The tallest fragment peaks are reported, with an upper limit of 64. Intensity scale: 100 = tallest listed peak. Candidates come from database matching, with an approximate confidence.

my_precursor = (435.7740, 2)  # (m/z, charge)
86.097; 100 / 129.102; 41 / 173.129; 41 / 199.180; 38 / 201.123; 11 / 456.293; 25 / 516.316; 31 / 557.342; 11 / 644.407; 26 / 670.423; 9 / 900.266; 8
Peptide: SLITPLAR 90%
PTMs: none; Matched intensity: 58%; Residues whose order the peaks leave open: S1-L2, P5-R8
Peak labels: y4 at 456.293, y5 at 557.342, y6 at 670.423, b2 at 201.123, a2 at 173.129, imm. L/I at 86.097

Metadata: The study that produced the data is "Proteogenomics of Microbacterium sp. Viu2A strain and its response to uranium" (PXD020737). Taxon: Microbacterium sp. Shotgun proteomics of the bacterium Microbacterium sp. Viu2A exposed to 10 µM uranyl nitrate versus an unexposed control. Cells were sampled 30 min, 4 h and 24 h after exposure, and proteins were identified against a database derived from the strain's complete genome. The sample: strain: Viu2A. The protease here was trypsin. The instrument in this experiment was Q Exactive HF.